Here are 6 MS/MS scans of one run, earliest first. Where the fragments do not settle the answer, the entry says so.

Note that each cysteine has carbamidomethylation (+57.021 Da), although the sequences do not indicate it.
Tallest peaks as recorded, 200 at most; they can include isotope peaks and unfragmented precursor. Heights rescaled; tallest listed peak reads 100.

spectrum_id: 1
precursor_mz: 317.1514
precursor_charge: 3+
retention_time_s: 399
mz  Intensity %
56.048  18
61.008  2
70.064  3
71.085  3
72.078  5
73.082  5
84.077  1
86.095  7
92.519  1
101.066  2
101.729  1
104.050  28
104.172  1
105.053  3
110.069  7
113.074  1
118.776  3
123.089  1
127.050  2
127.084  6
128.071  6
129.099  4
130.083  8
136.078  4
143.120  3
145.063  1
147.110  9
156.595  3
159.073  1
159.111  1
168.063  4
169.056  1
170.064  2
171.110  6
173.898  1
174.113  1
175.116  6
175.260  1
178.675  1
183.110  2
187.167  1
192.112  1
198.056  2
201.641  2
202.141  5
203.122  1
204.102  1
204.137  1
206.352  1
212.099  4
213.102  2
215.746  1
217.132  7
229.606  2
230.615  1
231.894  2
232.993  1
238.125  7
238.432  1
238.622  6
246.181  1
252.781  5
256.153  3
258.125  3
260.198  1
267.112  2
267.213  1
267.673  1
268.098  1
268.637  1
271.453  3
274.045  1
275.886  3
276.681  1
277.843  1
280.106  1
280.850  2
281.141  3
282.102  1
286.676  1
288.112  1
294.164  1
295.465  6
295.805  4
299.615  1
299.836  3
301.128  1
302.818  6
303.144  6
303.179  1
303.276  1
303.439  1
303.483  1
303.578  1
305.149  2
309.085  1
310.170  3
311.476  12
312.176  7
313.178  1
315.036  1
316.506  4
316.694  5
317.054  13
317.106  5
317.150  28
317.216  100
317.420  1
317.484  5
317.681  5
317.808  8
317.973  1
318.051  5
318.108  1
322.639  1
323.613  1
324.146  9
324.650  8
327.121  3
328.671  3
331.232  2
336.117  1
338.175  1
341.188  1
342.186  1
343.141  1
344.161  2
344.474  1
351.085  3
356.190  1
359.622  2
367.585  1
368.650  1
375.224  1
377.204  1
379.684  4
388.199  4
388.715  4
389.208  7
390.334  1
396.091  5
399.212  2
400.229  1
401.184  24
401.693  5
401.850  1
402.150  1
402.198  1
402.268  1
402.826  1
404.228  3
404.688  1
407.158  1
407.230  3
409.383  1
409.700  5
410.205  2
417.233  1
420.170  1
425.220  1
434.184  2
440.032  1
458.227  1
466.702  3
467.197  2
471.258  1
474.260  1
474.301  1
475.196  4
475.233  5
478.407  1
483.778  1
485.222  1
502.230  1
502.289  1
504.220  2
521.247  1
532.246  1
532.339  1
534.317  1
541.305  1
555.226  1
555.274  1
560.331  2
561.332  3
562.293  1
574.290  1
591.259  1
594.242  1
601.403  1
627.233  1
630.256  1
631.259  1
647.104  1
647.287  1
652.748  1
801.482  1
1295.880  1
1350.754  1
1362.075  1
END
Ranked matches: {"MK[Carbamyl]GDYHR": 0.55, "[Carbamyl]-MKGDYHR": 0.20, "anything else": 0.25}
The site of the modification is ambiguous.
Assignments (first sequence):
104.050: imm M
105.053: imm M M+1
110.069: imm H
136.078: imm Y
156.595: y2^2
175.116: y1
229.606: y3-NH3^2
238.125: y3^2
294.164: y2-H2O
303.144: b2
311.476: precursor-NH3^3
312.176: y2
313.178: y2 M+1
324.146: y5^2
324.650: y5^2 M+1
336.117: GDY internal
343.141: b3-NH3
401.184: y6-NH3^2
409.700: y6^2
410.205: y6^2 M+1
475.196: b4
475.233: y3
630.256: y5-NH3
631.259: y5-NH3 M+1
647.287: y5

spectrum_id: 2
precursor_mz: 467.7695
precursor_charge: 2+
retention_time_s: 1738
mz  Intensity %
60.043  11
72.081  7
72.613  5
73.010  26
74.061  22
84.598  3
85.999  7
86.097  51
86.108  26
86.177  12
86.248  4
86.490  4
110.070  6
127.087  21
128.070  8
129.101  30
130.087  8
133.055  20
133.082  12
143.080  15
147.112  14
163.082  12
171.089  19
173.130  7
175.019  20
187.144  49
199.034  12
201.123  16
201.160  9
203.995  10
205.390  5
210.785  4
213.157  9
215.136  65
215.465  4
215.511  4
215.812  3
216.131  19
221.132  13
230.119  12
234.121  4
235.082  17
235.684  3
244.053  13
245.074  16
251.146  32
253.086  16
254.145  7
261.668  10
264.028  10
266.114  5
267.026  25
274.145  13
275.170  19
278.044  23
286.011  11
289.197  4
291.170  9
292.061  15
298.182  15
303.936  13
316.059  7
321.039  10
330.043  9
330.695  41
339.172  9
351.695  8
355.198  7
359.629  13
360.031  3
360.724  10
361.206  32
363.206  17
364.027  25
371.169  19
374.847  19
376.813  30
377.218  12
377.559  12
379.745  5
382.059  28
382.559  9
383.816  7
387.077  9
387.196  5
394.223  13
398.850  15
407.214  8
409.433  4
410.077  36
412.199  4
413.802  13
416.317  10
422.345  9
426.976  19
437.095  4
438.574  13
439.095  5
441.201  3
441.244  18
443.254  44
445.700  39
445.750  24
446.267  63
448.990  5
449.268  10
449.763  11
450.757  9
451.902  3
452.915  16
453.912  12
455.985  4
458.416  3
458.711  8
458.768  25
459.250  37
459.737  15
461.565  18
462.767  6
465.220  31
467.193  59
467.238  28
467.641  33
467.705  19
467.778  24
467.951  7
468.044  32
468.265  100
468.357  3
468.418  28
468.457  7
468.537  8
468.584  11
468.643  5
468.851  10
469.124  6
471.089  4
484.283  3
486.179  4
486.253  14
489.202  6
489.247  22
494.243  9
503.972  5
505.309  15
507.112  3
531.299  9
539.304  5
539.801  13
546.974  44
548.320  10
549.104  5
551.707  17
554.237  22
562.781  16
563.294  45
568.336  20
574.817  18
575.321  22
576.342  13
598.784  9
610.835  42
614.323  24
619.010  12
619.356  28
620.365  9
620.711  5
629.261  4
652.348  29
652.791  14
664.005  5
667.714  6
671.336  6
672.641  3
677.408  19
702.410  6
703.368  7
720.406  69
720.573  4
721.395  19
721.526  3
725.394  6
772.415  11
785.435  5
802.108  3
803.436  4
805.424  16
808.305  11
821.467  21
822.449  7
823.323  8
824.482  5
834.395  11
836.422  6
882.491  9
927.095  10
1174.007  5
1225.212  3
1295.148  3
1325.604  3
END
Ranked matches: {"LTTAK[Carbamyl]VMK": 0.40, "anything else": 0.60}
Assignments:
72.081: imm V
86.097: imm L/I
129.101: y1-H2O
130.087: y1-NH3
147.112: y1
187.144: a2
215.136: b2
351.695: y6-H2O^2
377.218: y3
458.768: precursor-H2O^2
459.250: precursor-NH3^2
531.299: y4-NH3
548.320: y4
619.356: y5
620.365: y5 M+1
703.368: y6-NH3
720.406: y6
803.436: y7-H2O
821.467: y7

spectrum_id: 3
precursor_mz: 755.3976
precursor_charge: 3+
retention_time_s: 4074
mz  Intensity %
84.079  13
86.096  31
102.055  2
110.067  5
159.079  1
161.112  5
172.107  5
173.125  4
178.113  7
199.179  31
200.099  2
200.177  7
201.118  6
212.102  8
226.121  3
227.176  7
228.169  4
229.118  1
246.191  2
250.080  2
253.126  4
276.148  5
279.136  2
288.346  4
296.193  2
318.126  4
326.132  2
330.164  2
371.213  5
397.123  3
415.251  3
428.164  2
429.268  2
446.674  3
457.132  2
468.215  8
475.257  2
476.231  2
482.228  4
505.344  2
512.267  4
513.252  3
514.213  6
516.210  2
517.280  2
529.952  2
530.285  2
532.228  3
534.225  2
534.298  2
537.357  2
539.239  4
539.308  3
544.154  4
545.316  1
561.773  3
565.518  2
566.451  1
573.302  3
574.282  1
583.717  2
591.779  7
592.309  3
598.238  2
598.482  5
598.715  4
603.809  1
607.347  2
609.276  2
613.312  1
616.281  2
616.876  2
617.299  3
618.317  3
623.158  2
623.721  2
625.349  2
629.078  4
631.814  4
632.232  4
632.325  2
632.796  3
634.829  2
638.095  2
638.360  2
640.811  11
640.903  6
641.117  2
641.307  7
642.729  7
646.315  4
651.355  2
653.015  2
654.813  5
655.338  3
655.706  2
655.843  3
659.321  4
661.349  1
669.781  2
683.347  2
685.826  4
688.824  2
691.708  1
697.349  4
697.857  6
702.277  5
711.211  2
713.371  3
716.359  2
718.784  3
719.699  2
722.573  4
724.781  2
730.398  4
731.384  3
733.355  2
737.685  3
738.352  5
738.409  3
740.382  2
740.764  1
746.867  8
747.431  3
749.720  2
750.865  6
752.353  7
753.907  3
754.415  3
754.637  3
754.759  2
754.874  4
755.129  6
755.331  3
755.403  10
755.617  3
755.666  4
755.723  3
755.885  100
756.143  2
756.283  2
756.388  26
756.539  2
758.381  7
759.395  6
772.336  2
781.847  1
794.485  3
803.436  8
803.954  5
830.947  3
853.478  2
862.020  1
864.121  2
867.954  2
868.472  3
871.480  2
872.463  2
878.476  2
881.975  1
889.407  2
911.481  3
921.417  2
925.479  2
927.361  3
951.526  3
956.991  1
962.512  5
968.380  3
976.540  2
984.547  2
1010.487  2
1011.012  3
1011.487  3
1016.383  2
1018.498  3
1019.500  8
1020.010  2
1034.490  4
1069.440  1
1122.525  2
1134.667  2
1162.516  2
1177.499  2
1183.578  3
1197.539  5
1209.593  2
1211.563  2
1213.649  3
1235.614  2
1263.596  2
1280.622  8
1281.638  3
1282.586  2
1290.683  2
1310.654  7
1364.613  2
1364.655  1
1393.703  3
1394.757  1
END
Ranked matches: {"LISTS[Formyl]EVILPNSENTVGGHLR": 0.20, "LIS[Formyl]TSEVILPNSENTVGGHLR": 0.15, "LIST[Formyl]SEVILPNSENTVGGHLR": 0.05, "anything else": 0.60}
The site of the modification is ambiguous.
Assignments (first sequence):
86.096: imm L/I
102.055: imm E
199.179: a2
227.176: b2
296.193: b3-H2O
415.251: b4
512.267: b5-H2O
539.308: y5
631.814: y12-H2O^2
638.360: y6
640.811: y12^2
641.307: y12^2 M+1
659.321: b6
697.349: y13^2
697.857: y13^2 M+1
740.382: b7-H2O
749.720: precursor-NH3^3
758.381: b7
803.436: y15^2
867.954: y16^2
871.480: b8
925.479: y17^2
984.547: b9
1010.487: y19-H2O^2
1011.012: y19-NH3^2
1019.500: y19^2
1020.010: y19^2 M+1
1183.578: y11
1263.596: y12-NH3
1280.622: y12
1393.703: y13

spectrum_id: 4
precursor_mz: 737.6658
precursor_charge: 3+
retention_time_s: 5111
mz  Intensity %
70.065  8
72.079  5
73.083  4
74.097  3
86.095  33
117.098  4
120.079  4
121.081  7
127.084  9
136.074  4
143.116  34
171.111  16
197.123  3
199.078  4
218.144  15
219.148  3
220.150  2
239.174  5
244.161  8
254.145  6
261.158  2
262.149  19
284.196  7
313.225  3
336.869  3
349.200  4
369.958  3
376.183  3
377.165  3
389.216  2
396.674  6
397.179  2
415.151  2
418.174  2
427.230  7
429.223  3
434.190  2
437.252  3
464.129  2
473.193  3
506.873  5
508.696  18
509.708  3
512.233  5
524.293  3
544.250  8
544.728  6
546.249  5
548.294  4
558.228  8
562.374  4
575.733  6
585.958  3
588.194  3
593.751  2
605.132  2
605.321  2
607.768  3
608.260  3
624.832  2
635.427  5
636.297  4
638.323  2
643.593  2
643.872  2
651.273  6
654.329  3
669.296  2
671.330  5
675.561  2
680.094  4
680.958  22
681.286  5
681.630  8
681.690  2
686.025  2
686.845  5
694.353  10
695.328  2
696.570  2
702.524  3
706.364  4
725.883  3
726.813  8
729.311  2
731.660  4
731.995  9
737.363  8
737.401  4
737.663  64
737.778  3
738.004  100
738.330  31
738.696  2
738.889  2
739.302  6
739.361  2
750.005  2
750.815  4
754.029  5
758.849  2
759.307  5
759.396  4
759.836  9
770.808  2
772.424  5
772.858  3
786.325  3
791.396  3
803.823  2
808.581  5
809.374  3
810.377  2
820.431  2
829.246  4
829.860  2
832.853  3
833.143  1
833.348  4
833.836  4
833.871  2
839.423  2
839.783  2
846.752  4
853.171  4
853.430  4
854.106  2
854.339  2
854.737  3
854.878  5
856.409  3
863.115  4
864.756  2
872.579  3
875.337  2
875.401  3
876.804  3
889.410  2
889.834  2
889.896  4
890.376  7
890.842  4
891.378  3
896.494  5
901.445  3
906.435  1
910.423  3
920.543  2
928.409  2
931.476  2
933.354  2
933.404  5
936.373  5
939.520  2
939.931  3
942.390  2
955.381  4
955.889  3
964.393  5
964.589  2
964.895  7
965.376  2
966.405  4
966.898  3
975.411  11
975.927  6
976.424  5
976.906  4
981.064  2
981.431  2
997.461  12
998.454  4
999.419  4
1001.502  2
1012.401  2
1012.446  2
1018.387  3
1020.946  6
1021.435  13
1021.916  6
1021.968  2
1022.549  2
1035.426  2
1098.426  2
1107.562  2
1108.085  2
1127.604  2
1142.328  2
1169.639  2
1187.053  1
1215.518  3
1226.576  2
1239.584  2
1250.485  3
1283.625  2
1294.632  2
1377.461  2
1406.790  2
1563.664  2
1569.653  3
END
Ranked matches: {"GILGYTEEDVVSTDFIGDSR with a calcium ion in place of two protons (+37.947 Da); the site is not settled": 0.40, "anything else": 0.60}
Assignments:
72.079: imm V
86.095: imm L/I
120.079: imm F
136.074: imm Y
143.116: a2
171.111: b2
262.149: y2
284.196: b3
376.183: DFI internal
396.674: y7-NH3^2
397.179: y7-NH3^2 M+1
434.190: y4
605.321: b6
680.958: y18^3
681.286: y18^3 M+1
694.353: y6
731.660: precursor-H2O^3
731.995: precursor-NH3^3
737.663: precursor^3
738.004: precursor^3 M+1
739.302: y13^2
803.823: y14^2
809.374: y7
810.377: y7 M+1
854.339: y15^2
910.423: y8
955.381: y17-H2O^2
955.889: y17-H2O^2 M+1
964.393: y17^2
964.895: y17^2 M+1
997.461: y9
1020.946: y18^2

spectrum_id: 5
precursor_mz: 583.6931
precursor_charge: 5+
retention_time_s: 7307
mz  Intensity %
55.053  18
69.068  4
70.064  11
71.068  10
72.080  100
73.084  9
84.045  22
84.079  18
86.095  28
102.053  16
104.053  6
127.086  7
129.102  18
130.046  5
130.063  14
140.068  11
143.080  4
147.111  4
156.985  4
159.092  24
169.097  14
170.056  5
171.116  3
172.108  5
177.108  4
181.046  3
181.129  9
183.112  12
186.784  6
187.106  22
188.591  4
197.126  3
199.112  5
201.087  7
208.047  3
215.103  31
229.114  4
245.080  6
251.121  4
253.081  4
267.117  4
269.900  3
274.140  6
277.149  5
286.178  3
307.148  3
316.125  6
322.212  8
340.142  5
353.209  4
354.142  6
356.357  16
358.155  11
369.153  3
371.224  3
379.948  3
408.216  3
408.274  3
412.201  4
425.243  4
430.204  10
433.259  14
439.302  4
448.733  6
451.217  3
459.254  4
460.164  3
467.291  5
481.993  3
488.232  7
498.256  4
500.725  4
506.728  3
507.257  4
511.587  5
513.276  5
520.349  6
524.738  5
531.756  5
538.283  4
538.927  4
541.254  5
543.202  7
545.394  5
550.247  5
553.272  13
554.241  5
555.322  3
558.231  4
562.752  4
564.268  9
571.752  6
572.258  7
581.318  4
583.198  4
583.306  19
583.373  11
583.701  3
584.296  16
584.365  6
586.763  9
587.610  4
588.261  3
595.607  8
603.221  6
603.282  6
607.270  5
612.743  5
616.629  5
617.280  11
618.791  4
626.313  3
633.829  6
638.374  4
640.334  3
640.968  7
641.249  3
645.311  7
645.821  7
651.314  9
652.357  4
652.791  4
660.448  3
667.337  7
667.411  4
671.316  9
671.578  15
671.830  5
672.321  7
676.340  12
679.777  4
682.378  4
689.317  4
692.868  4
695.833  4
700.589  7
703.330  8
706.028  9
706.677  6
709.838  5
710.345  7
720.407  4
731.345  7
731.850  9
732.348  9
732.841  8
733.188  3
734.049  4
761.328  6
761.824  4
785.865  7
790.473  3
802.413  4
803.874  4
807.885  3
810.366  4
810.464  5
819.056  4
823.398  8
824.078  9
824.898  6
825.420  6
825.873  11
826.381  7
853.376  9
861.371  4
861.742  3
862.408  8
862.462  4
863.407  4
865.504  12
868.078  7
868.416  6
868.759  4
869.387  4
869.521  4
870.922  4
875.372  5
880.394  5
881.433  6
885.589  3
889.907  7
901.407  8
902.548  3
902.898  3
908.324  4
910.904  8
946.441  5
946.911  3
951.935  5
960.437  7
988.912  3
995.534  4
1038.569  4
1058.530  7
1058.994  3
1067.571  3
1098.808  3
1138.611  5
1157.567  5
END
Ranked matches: {"VDVDELKPVAAEWEVEAMPTFLFLK plus a potassium ion in place of a proton (+37.956 Da), site not determined": 0.40, "anything else": 0.60}
Assignments:
70.064: imm P
72.080: imm V
73.084: imm V M+1
84.045: imm E-H2O
86.095: imm L/I
102.053: imm E
104.053: imm M
129.102: y1-H2O
147.111: y1
159.092: imm W
187.106: a2
215.103: b2
286.178: a3
371.224: ELK internal
433.259: y7^2
448.733: b8^2
459.254: PTFL internal
520.349: y4
558.231: b5
633.829: b12^2
667.337: y11^2
667.411: y5
671.316: b6
672.321: b6 M+1
731.850: y12^2
732.348: y12^2 M+1
824.898: y13^2
865.504: y7
880.394: y14-H2O^2
951.935: y16-NH3^2
960.437: y16^2
995.534: b9
1058.530: y18^2
1067.571: y9

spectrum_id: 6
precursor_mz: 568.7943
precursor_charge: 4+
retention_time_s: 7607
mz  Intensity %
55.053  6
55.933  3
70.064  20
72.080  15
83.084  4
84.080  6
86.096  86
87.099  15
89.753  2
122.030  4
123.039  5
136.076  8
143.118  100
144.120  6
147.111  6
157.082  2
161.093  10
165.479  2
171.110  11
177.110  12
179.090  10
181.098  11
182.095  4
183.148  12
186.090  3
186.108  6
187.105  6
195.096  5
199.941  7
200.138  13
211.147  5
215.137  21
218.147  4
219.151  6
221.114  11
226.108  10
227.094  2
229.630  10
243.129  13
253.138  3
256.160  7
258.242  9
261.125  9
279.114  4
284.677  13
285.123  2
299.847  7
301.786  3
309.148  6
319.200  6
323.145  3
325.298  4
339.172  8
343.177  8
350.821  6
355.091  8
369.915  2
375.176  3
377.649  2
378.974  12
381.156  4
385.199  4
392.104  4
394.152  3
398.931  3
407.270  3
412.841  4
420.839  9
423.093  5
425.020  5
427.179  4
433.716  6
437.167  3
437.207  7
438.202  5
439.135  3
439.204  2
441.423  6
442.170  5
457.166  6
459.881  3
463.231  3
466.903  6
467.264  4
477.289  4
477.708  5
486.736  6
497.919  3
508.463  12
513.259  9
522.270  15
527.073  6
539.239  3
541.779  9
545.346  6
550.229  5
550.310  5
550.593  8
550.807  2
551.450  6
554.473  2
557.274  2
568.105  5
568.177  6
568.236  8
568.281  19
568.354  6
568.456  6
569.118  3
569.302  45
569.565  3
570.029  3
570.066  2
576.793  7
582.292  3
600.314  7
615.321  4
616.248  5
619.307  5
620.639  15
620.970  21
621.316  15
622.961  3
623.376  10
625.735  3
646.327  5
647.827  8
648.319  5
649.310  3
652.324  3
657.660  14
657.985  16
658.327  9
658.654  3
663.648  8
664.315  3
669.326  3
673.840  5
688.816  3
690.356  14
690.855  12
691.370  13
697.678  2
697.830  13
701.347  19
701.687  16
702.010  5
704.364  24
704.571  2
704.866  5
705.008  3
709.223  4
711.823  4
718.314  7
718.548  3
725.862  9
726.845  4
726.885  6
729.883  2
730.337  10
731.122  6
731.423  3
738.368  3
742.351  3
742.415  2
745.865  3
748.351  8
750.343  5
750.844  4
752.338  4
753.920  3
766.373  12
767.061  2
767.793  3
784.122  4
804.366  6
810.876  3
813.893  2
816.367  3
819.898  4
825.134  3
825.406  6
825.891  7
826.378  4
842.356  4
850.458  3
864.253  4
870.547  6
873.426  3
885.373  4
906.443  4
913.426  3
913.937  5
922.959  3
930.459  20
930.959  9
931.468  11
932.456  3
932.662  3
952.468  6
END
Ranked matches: no peptide assigned

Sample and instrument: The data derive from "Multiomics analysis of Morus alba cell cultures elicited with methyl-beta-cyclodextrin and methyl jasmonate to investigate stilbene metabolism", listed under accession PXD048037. The sample was sourced from Morus alba. Sample details: material: suspension culture cells; extract: total protein, phenol extraction, tryptic digest. Protease for the digest: trypsin. The peptide ions were fragmented by CID; the mass spectrometer was 6550 iFunnel Q-TOF LC/MS.